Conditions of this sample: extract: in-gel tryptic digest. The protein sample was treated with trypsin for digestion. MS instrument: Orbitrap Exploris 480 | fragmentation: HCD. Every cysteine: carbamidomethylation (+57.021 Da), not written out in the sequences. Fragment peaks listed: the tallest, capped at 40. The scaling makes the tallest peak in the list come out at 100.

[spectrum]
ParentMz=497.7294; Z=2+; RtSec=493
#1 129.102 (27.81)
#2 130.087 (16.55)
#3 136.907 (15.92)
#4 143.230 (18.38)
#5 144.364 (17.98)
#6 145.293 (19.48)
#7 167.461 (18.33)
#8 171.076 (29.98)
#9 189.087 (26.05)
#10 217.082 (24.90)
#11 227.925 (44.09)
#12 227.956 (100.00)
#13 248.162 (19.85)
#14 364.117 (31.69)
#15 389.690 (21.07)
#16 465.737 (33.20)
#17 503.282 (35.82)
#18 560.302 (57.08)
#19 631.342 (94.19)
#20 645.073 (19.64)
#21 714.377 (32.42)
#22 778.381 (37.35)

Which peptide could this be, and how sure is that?
TDM[Oxidation]AGPSATK
Estimated probability: 99%
Alternative assignments: none close

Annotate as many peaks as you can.
mz,ion
129.102,y1-H2O
130.087,y1-NH3
189.087,a2
217.082,b2
248.162,y2
364.117,b3
389.690,y8^2
503.282,y5
560.302,y6
631.342,y7
714.377,y8-CH4SO
778.381,y8

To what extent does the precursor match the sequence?
Taking 497.7291 as the calculated m/z, the error equals +0.5 ppm.

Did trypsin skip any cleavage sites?
No missed cleavages.

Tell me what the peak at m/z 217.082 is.
m/z 217.082 is identified as b2, representing the first 2 residues (TD), charge 1+.